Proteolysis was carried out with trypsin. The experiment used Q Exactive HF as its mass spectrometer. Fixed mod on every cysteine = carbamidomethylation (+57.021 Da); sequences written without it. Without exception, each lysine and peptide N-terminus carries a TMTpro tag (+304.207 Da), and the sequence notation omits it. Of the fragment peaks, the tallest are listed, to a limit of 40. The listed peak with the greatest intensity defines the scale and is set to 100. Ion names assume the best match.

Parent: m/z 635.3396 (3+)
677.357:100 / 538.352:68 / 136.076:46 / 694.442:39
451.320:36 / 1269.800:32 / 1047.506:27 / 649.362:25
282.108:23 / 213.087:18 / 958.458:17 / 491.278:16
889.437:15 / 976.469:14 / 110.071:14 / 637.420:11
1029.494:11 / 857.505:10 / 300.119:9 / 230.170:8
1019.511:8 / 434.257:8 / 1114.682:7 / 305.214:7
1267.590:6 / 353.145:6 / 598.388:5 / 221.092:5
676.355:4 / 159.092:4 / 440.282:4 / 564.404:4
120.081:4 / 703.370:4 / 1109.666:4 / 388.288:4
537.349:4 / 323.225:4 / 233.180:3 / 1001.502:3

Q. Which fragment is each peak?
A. 451.320 = y1 | 538.352 = y2 | 637.420 = y3 | 694.442 = y4 | 857.505 = y5 | 434.257 = b1 | 491.278 = b2 | 677.357 = b3 | 889.437 = b5 | 976.469 = b6 | 1047.506 = b7 | 1267.590 = b9 | 958.458 = b6-18 | 1029.494 = b7-18 | 649.362 = a3 | 1019.511 = a7 | 213.087 = int. PD | 221.092 = int. YG | 282.108 = int. PDS-18 | 300.119 = int. PDS | 136.076 = imm. Y | 159.092 = imm. W | 305.214 = tag ion

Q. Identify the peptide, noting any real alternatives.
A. EGWPDSAYGVSK (0.99)

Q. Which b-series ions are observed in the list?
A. b1, b2, b3, b5, b6, b7 and b9.

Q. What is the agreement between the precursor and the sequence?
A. Theory gives m/z 635.3397; the error is then -0.2 ppm.